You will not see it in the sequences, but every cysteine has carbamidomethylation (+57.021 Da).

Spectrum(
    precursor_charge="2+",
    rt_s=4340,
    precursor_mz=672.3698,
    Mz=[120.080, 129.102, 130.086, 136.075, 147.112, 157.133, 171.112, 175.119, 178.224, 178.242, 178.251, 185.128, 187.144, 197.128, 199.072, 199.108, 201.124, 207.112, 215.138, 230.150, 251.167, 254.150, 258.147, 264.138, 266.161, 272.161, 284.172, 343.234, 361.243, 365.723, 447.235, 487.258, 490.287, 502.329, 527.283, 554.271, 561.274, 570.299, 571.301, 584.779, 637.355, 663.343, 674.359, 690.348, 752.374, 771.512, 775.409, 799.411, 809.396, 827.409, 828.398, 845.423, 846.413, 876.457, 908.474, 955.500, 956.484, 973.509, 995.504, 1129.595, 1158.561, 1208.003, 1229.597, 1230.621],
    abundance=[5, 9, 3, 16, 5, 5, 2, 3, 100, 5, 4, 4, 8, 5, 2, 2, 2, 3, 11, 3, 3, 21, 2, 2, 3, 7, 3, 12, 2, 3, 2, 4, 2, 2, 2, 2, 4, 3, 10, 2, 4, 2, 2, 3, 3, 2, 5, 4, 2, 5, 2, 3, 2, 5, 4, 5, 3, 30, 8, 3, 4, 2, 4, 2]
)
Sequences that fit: {"ITGVPTTINYHK": "firm"}
Bond coverage: 10 of 11
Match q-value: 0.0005
Specificity: one end was not made by the enzyme
Peak identities:
y1-H2O	129.102
y1-NH3	130.086
imm(Y)	136.075
y1	147.112
a2	187.144
b2-H2O	197.128
b2	215.138
b3-H2O	254.150
y2-H2O	266.161
b3	272.161
y2	284.172
y3	447.235
y8++	487.258
internal-PTTIN	527.283
y4	561.274
y5	674.359
internal-PTTINY	690.348
y6	775.409
y7	876.457
y8-H2O	955.500
y8-NH3	956.484
y8	973.509
y10	1129.595

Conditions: The sample material stems from Arabidopsis thaliana. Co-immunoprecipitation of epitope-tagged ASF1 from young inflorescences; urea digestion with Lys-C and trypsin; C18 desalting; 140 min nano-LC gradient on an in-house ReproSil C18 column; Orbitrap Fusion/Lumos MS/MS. The sample: strain: Col-0; method: IP-MS, 140 min gradient, Orbitrap. Digestion: trypsin. Method used for fragmentation: HCD.